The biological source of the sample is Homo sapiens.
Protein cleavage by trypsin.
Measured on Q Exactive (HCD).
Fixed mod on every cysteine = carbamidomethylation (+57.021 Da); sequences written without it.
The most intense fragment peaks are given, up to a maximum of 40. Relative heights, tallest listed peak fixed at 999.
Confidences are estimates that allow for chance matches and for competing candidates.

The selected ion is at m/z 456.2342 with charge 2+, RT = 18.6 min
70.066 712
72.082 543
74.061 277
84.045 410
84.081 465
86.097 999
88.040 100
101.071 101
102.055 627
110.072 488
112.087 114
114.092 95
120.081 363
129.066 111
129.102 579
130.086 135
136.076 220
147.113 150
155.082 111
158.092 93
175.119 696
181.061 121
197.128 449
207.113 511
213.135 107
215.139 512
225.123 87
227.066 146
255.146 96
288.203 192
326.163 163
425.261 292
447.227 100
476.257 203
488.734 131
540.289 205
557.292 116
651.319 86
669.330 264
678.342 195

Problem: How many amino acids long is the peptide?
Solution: 7 residues.

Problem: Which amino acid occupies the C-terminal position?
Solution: Arginine, written R.

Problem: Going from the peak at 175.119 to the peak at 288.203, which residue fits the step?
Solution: Difference 113.084, in line with leucine or isoleucine (L/I) (residue mass 113.084).

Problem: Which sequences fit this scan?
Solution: ELEDHIR (high, 99%)

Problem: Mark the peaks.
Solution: 86.097 imm L/I, 175.119 y1, 102.055 a1, 215.139 a2, 110.072 imm H, 84.045 imm E-H2O, 425.261 y3, 669.330 y5, 540.289 y4, 288.203 y2, 326.163 y5-H2O 2+, 112.087 imm R-NH3, 88.040 imm D, 447.227 prec-H2O 2+, 158.092 y1-NH3, 225.123 b2-H2O, 651.319 y5-H2O